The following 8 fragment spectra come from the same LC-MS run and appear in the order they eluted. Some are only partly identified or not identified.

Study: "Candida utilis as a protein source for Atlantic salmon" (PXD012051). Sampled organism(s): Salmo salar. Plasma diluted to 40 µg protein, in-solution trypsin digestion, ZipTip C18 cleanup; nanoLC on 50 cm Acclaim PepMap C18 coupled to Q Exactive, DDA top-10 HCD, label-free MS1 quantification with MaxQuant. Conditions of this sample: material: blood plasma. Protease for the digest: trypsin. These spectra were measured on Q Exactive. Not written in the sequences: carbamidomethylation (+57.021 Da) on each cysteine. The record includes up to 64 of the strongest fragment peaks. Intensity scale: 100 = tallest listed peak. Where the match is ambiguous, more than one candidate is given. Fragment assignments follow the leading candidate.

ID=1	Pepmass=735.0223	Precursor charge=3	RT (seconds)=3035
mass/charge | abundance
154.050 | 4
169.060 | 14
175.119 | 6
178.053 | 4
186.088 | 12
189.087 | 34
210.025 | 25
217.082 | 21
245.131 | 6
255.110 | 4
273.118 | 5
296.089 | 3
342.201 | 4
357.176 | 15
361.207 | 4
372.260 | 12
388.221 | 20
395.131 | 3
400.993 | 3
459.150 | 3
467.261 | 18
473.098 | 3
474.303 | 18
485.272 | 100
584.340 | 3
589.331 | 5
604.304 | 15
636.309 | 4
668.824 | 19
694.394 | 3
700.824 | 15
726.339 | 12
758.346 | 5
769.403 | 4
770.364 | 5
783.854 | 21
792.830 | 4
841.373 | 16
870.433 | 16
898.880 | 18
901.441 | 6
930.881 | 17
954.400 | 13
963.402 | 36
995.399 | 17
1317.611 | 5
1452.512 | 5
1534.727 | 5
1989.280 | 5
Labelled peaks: 485.272 [y5], 388.221 [y4], 467.261 [y5-H2O], 169.060 [b2-NH3], 186.088 [b2], 901.441 [y16++], 273.118 [b3], 769.403 [y14-H2O++], 255.110 [b3-H2O], 361.207 [y7++], 584.340 [y6]
What it could be:
  ANSQDMETFKTEVHVPPGSK at M+1 (confidence 90%)
Theoretical neutral mass: 2201.0423 Da; Bonds covered: 7 of 19

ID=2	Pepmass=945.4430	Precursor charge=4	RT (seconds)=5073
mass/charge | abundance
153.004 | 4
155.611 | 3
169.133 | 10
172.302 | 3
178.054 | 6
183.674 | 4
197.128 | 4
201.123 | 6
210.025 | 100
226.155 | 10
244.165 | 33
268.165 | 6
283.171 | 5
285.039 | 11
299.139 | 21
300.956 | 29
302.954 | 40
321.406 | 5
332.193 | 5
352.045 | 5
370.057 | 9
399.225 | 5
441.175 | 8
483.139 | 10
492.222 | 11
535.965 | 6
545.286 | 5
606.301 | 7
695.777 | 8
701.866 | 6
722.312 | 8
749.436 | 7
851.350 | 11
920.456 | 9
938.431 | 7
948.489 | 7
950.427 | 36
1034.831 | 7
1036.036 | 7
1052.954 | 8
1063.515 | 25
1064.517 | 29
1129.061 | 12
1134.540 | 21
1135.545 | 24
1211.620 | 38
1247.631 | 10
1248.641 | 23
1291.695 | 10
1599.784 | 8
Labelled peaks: 950.427 [y8], 1064.517 [y9 isotope], 1063.515 [y9], 1135.545 [y10 isotope], 1248.641 [y11 isotope], 1134.540 [y10], 851.350 [y7], 492.222 [y4], 1247.631 [y11], 722.312 [y6], 201.123 [y2-NH3], 332.193 [y3]
What it could be:
  LMEVGRITSGYMMMTGMYYNAELAIVETECNAK at M+2 (confidence 85%)
  LMEVGRITSGYMMMTGMYYN[+0.9840]AELAIVETECNAK at M+1 (confidence 5%)
The 1 Da shift has two readings: isotope or deamidation.
Theoretical neutral mass: 3775.7098 Da; Bonds covered: 8 of 32; Organism: Salmo salar

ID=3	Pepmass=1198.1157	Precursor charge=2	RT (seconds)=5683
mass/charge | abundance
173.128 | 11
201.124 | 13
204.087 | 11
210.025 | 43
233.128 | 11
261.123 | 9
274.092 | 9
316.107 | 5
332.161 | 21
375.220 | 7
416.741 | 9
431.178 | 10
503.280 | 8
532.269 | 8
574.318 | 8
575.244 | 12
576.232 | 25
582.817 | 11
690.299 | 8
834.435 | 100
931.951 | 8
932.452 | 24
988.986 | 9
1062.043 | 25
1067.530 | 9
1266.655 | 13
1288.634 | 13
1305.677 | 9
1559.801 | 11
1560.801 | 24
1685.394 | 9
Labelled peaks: 834.435 [y7], 576.232 [internal PYAED], 932.452 [y8-NH3], 1560.801 [b14 isotope], 332.161 [internal APY], 201.124 [b2], 1288.634 [y11-NH3], 575.244 [internal PYAQD], 173.128 [a2], 1559.801 [b14], 233.128 [internal PY-CO], 261.123 [internal PY], 1067.530 [b19++], 1305.677 [y11], 532.269 [b5], 503.280 [y4], 574.318 [y5], 375.220 [y3]
What it could be:
  SLAPYAEDLKDKLDPYAQDLK at M+2 (confidence 90%)
Theoretical neutral mass: 2392.2162 Da; Bonds covered: 8 of 20

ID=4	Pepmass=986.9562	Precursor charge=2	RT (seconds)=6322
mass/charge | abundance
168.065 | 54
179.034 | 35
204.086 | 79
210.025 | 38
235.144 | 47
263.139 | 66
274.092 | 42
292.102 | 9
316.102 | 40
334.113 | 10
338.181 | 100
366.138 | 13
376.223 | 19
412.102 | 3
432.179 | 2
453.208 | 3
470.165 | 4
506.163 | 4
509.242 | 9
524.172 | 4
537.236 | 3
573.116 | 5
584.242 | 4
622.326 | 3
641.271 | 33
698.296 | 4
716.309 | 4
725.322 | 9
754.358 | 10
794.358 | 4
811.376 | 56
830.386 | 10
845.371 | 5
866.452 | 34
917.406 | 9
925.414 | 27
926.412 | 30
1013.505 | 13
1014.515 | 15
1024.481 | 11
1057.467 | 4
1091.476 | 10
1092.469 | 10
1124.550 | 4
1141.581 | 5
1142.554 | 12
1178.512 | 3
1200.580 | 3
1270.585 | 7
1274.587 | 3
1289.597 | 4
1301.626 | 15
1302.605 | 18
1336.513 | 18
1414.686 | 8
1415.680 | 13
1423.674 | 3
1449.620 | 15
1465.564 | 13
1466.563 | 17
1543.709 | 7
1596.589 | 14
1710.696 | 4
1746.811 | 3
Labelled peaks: 866.452 [y7], 1302.605 [y10], 1014.515 [y8 isotope], 1013.505 [y8], 1415.680 [y11], 1142.554 [y9], 509.242 [y4], 1543.709 [y13], 470.165 [b6-NH3], 622.326 [y5]
What it could be:
  GGNSNGALCQ[+0.9840]FPFLYNGR (confidence 60%)

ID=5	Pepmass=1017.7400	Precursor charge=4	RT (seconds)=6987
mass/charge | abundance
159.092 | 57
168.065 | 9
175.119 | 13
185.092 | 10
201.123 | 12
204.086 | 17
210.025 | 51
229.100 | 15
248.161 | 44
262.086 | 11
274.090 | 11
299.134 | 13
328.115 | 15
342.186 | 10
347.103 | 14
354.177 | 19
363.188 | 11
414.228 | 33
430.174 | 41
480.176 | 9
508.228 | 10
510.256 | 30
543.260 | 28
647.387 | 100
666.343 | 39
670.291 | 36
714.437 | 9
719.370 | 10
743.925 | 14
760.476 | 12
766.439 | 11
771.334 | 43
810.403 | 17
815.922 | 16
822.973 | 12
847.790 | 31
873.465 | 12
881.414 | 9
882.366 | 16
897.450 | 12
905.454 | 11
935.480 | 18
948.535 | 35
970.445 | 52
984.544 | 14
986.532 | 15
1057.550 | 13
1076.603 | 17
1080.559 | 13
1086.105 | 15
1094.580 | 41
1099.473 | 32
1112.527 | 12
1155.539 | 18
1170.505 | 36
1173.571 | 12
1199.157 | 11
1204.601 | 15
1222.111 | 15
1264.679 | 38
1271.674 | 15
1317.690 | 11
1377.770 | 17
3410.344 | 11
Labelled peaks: 248.161 [y2], 771.334 [y6], 430.174 [b4], 1170.505 [y10], 670.291 [y5], 1099.473 [y9], 510.256 [y4], 543.260 [b5], 882.366 [y7-NH3], 347.103 [internal CGE], 299.134 [b3], 363.188 [y3], 342.186 [internal PML]
What it could be:
  SNPMLPPHVVLAIAKGYGEVLTTCCGEAEAQTCFDTK at M+3 (confidence 90%)
Theoretical neutral mass: 4063.9152 Da; Bonds covered: 10 of 36

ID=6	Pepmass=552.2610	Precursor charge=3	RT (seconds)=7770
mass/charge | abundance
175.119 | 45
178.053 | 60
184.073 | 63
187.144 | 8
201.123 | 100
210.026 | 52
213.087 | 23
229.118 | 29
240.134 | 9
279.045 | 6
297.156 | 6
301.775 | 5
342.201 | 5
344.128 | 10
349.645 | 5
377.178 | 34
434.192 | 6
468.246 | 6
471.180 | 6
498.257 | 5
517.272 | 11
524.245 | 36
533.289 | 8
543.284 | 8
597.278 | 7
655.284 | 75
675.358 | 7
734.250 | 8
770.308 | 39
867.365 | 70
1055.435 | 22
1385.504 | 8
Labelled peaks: 201.123 [a2], 655.284 [y5], 867.365 [y7], 175.119 [y1], 770.308 [y6], 524.245 [y4], 377.178 [y3], 229.118 [b2], 213.087 [internal PD], 1055.435 [y9], 344.128 [internal MPD], 434.192 [y7++], 468.246 [b5-H2O], 342.201 [b3]
What it could be:
  DILSGIGMPDMFSDR at M+1 (confidence 99%)
Theoretical neutral mass: 1652.7538 Da; Bonds covered: 9 of 14; Organism: Salmo salar

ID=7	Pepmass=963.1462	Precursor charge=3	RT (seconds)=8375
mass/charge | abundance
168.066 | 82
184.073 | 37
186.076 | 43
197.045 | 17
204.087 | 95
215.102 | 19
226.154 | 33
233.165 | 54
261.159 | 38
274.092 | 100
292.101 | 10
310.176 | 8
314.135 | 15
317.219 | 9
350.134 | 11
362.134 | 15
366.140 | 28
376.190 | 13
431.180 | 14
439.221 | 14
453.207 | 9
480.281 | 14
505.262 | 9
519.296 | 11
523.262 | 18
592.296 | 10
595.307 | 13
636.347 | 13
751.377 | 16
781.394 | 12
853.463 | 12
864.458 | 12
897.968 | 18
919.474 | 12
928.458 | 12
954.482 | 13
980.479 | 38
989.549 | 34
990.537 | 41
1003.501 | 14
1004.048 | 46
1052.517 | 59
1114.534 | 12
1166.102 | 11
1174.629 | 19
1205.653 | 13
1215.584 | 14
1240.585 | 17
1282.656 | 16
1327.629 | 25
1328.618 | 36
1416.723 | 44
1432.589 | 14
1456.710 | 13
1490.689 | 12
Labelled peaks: 233.165 [a2], 261.159 [b2], 980.479 [b17++], 480.281 [y4], 1215.584 [y10], 595.307 [y5], 1456.710 [y12], 781.394 [y6], 928.458 [y7], 1114.534 [y9], 317.219 [y3]
What it could be:
  LFYADEPKPQLEQLTDAFWDYVAK (confidence 90%)
Theoretical neutral mass: 2886.4116 Da; Bonds covered: 9 of 23; Cleavage: one end was not made by the enzyme

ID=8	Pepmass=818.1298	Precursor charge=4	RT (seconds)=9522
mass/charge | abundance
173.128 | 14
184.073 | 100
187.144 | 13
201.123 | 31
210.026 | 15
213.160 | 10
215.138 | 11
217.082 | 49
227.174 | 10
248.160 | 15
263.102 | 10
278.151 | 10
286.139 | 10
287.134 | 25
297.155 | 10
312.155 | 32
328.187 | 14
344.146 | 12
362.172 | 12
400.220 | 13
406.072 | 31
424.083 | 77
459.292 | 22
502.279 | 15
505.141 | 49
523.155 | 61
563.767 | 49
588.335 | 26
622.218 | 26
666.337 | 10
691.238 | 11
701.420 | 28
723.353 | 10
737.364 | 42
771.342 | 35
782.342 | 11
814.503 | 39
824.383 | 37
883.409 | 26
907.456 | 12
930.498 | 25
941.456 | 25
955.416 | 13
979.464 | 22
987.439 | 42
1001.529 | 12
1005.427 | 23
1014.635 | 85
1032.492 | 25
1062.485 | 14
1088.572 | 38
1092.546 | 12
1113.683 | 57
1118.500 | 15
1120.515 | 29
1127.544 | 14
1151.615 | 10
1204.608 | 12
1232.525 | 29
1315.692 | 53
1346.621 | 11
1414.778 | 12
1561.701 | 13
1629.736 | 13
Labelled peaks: 987.439 [y8], 737.364 [y6], 824.383 [y7], 1232.525 [y10], 1032.492 [b10], 287.134 [b3], 1005.427 [y17++], 248.160 [y2], 1118.500 [y9], 1127.544 [b11-H2O], 1561.701 [y13], 400.220 [b4]
What it could be:
  ASQLSSELDTLITDTMSELNMYSDDMKTK at M+2 (confidence 90%)
Theoretical neutral mass: 3266.4880 Da; Bonds covered: 11 of 28; Organism: Salmo salar